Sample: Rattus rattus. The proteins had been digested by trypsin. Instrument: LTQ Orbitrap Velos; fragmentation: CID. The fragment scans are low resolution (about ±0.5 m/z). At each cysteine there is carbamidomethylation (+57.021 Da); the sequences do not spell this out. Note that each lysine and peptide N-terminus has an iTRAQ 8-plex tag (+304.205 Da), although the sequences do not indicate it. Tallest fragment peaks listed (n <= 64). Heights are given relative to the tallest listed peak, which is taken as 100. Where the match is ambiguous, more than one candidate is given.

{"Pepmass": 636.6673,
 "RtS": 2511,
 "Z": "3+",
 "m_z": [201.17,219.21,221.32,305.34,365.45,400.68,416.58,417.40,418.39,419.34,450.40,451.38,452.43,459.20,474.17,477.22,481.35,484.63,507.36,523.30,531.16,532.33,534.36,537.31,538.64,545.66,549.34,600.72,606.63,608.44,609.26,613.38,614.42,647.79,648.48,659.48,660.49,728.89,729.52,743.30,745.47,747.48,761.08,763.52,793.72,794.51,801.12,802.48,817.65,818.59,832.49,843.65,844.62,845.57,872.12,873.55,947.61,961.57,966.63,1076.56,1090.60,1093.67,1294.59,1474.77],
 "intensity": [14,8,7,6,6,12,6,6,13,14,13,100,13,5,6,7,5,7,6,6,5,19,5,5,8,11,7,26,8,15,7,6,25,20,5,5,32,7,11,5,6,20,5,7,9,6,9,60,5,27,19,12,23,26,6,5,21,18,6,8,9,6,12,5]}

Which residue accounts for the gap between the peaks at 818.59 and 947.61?
The step is 129.02; glutamate (E) has residue mass 129.04 and matches it.

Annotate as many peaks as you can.
451.38 = y1 +K, 614.42 = y2 +Y, 832.49 = y3 +W[Dioxidation], 961.57 = y4 +E, 481.35 = y4²⁺, 1090.60 = y5 +E, 545.66 = y5²⁺, 745.47 = y9²⁺, 419.34 = b1 +N, 532.33 = b2 +L, 660.49 = b3 +Q, 747.48 = b4 +S, 818.59 = b5 +A, 947.61 = b6 +E, 1076.56 = b7 +E, 1294.59 = b8 +W[Dioxidation], 647.79 = b8²⁺, 729.52 = b4-H2O or b9²⁺, 452.43 = y1 iso1

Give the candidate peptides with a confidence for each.
1. NLQSAEEW[Dioxidation]YK	0.90

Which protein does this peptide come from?
Alpha-internexin (Ina, P23565, Rattus norvegicus), residues 279 to 288.

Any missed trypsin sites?
No.

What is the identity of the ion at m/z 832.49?
Peak at m/z 832.49, assigned y3: the last 3 residues (WYK), charge 1+.

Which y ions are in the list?
y1, y2, y3, y4, y5 and y9.